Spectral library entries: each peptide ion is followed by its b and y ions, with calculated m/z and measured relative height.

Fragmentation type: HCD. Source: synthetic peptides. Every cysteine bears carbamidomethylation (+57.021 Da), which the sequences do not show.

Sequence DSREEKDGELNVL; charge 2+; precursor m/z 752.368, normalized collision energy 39
• 1273.566:11 <b11>
• 1159.523:14 <b10>
• 1046.438:57 <b9>
• 917.396:21 <b8>
• 860.374:65 <b7>
• 745.348:59 <b6>
• 637.286:30 <b11++>
• 617.253:100 <b5>
• 580.265:43 <b10++>
• 523.723:37 <b9++>
• 488.210:33 <b4>
• 459.202:17 <b8++>
• 430.691:24 <b7++>
• 373.177:11 <b6++>
• 359.167:30 <b3>
• 231.170:25 <y2>
• 203.066:7 <b2>
• 132.102:13 <y1>

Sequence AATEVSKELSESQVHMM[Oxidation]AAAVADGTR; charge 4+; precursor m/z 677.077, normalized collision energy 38
• 1246.567:6 <y12>
• 1109.508:6 <y11>
• 978.467:15 <y10>
• 945.446:7 <y18++>
• 888.904:14 <y17++>
• 831.432:26 <y9>
• 816.410:17 <b8>
• 780.867:8 <y15++>
• 760.395:22 <y8>
• 689.358:38 <y7>
• 623.787:23 <y12++>
• 618.321:29 <y6>
• 519.252:65 <y5>
• 472.240:6 <b5>
• 448.215:25 <y4>
• 373.172:5 <b4>
• 345.182:9 <y7++>
• 333.188:100 <y3>
• 244.129:7 <b3>
• 175.119:56 <y1>
• 143.081:33 <b2>

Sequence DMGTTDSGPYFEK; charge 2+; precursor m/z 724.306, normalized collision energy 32
• 1201.537:91 <y11>
• 1144.516:22 <y10>
• 1043.468:100 <y9>
• 942.420:78 <y8>
• 827.393:97 <y7>
• 740.361:62 <y6>
• 683.340:50 <y5>
• 666.792:2 <y12++>
• 586.287:7 <y4>
• 522.238:3 <y9++>
• 506.192:2 <b5>
• 423.224:56 <y3>
• 405.144:17 <b4>
• 304.096:56 <b3>
• 276.155:32 <y2>
• 247.075:88 <b2>
• 147.113:29 <y1>

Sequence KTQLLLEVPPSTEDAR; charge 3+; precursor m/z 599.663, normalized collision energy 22
• 925.572:43 <b8>
• 872.411:23 <y8>
• 826.503:20 <b7>
• 776.417:15 <b14++>
• 775.358:16 <y7>
• 697.461:2 <b6>
• 584.377:2 <b5>
• 511.816:1 <b9++>
• 486.243:2 <y9++>
• 463.289:4 <b8++>
• 436.709:100 <y8++>
• 413.755:4 <b7++>
• 388.183:1 <y7++>
• 246.156:2 <y2>

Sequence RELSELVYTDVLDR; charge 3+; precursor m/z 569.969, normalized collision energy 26
• 1206.600:2 <b10>
• 990.525:12 <b8>
• 980.505:7 <y8>
• 881.436:75 <y7>
• 827.462:89 <b7>
• 728.394:100 <b6>
• 718.373:61 <y6>
• 617.325:50 <y5>
• 615.310:47 <b5>
• 546.290:3 <b9++>
• 502.298:22 <y4>
• 495.766:3 <b8++>
• 486.267:2 <b4>
• 441.222:14 <y7++>
• 414.235:9 <b7++>
• 403.230:16 <y3>
• 399.235:1 <b3>
• 364.701:9 <b6++>
• 359.690:5 <y6++>
• 308.158:1 <b5++>
• 290.146:7 <y2>
• 175.119:7 <y1>

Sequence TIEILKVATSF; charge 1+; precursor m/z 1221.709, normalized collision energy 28
• 1056.630:15 <b10>
• 1007.577:4 <y9>
• 969.598:22 <b9>
• 878.535:5 <y8>
• 868.550:49 <b8>
• 797.513:100 <b7>
• 765.451:11 <y7>
• 698.445:15 <b6>
• 652.366:23 <y6>
• 570.350:41 <b5>
• 524.271:1 <y5>
• 457.266:75 <b4>
• 344.182:45 <b3>
• 215.139:9 <b2>

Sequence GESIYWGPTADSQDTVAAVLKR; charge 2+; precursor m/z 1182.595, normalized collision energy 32
• 1978.003:11 <y18>
• 1814.940:18 <y17>
• 1628.860:100 <y16>
• 1571.839:63 <y15>
• 1373.738:17 <y13>
• 1302.701:33 <y12>
• 1187.674:45 <y11>
• 989.505:9 <y18++>
• 972.584:15 <y9>
• 907.973:13 <y17++>
• 857.557:24 <y8>
• 814.934:35 <y16++>
• 786.423:29 <y15++>
• 657.441:18 <y6>
• 586.404:12 <y5>
• 416.298:15 <y3>
• 274.103:16 <b3>
• 187.071:13 <b2>
• 175.119:16 <y1>

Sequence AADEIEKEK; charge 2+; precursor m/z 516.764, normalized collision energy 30
• 961.484:10 <y8>
• 890.447:100 <y7>
• 886.415:14 <b8>
• 775.420:34 <y6>
• 646.377:42 <y5>
• 629.278:5 <b6>
• 533.293:36 <y4>
• 500.235:5 <b5>
• 481.245:61 <y8++>
• 445.727:70 <y7++>
• 404.250:17 <y3>
• 388.213:8 <y6++>
• 387.151:18 <b4>
• 276.155:9 <y2>
• 258.108:27 <b3>
• 147.113:20 <y1>
• 143.081:51 <b2>